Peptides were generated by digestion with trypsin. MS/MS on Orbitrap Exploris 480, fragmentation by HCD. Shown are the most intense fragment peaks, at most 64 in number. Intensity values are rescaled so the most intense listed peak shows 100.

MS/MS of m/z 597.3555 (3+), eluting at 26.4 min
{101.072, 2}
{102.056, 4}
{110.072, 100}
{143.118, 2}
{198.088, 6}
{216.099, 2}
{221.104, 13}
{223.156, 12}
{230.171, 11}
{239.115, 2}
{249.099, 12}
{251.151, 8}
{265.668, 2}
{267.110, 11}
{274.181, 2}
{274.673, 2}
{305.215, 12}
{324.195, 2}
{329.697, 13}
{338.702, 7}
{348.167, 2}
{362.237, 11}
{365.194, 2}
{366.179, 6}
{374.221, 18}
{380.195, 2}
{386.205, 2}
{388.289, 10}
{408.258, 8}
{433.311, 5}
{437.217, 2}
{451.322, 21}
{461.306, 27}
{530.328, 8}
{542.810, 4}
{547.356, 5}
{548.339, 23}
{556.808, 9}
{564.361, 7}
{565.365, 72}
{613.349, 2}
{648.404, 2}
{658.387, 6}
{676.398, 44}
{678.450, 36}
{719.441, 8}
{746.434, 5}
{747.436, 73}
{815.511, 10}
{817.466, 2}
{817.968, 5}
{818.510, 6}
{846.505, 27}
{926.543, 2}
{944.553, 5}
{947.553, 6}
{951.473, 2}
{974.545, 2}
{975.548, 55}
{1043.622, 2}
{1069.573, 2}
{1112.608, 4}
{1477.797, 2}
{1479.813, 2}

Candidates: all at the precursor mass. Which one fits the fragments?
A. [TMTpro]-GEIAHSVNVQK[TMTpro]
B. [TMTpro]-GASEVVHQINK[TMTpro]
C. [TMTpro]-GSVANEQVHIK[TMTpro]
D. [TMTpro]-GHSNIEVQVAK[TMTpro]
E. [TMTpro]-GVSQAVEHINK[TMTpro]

The answer is E. For the b and y ions, the match counts are 5 for A, 7 for B, 3 for C, 2 for D and 17 for E.

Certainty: confident, 99%
Peaks accounted for: 101.072 (imm Q), 102.056 (imm E), 110.072 (imm H), 198.088 (int(SQ-18)), 216.099 (int(SQ)), 223.156 (int(HI-28)), 239.115 (int(EH-28)), 249.099 (int(EH-18)), 251.151 (int(HI)), 267.110 (int(EH)), 274.673 (y2-17(2+)), 305.215 (intact tag), 348.167 (int(VEH-18)), 362.237 (b1), 365.194 (int(HIN)), 366.179 (int(VEH)), 380.195 (int(EHI)), 386.205 (int(VSQA)), 408.258 (y4(2+)), 433.311 (a2), 437.217 (int(AVEH)), 451.322 (y1), 461.306 (b2), 530.328 (b3-18), 547.356 (y2-18), 548.339 (b3), 556.808 (b8(2+)), 565.365 (y2), 613.349 (b9(2+)), 648.404 (a4), 658.387 (b4-18), 676.398 (b4), 678.450 (y3), 719.441 (a5), 747.436 (b5), 815.511 (y4), 818.510 (a6), 846.505 (b6), 926.543 (y5-18), 944.553 (y5), 947.553 (a7), 975.548 (b7), 1043.622 (y6), 1112.608 (b8)